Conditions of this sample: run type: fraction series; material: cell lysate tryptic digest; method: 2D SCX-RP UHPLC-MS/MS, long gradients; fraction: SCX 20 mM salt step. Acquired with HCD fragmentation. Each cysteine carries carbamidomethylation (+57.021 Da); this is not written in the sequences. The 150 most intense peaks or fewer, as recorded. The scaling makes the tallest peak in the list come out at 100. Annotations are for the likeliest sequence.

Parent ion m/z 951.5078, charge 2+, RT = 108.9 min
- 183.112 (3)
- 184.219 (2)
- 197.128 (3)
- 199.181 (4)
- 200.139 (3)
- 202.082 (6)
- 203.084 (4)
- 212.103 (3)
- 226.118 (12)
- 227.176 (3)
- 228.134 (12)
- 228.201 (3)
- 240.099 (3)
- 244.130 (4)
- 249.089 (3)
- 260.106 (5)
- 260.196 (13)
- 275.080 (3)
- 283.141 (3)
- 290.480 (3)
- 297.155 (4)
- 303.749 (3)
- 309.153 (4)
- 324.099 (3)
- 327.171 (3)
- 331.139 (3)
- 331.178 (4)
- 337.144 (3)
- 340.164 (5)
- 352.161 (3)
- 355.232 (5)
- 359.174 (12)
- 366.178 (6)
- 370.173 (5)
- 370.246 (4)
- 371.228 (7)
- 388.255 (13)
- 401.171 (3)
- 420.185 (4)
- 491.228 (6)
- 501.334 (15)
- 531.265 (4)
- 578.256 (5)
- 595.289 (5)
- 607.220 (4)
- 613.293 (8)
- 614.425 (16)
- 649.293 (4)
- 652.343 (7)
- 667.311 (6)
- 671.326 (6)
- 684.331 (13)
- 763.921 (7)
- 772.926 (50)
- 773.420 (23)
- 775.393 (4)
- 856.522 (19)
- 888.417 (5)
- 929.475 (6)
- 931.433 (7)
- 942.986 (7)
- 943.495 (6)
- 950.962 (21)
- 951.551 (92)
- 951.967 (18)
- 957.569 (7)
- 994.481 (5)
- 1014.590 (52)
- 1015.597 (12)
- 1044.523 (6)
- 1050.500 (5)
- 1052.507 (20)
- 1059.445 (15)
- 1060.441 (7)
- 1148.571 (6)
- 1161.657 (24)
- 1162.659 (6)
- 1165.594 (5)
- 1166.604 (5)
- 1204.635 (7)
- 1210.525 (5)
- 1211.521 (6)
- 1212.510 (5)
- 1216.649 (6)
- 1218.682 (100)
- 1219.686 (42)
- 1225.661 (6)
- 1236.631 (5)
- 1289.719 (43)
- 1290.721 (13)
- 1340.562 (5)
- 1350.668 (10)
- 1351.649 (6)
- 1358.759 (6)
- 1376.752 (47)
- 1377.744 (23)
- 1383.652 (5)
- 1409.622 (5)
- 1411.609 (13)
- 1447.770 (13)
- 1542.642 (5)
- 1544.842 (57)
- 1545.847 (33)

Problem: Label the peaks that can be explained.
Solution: 260.196 = y2 | 388.255 = y3 | 501.334 = y4 | 614.425 = y5 | 856.522 = y8 | 957.569 = y9 | 1014.590 = y10 | 1161.657 = y11 | 1218.682 = y12 | 1289.719 = y13 | 1376.752 = y14 | 1447.770 = y15 | 1544.842 = y16 | 772.926 = y16^2+ | 244.130 = b3 | 613.293 = b7 | 684.331 = b8 | 888.417 = b10 | 370.246 = y3-H2O | 371.228 = y3-NH3 | 763.921 = y16-H2O^2+ | 226.118 = b3-H2O | 340.164 = b4-H2O | 595.289 = b7-H2O | 667.311 = b8-NH3 | 1383.652 = b16-H2O | 942.986 = parent-NH3^2+ | 199.181 = int. LL-CO | 202.082 = int. SN | 212.103 = int. NP | 227.176 = int. LL | 283.141 = int. NPA | 355.232 = int. QLL | 370.173 = int. SNPA | 943.495 = parent-NH3^2+ isotope | 1015.597 = y10 isotope | 1162.659 = y11 isotope | 1219.686 = y12 isotope | 1290.721 = y13 isotope | 1377.744 = y14 isotope | 1545.847 = y16 isotope

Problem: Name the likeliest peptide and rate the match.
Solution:
1. GVSNPASAGFGTGGQLLQLK | 0.99

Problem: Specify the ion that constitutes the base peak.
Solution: The signal at m/z 1218.682 corresponds to y12, namely the last 12 residues (GFGTGGQLLQLK), charge 1+.

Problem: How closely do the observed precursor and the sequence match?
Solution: The theoretical m/z is 951.5076, which gives an error of +0.2 ppm.

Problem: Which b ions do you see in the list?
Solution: b3, b7, b8 and b10.

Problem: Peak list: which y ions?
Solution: y2, y3, y4, y5, y8, y9, y10, y11, y12, y13, y14, y15 and y16.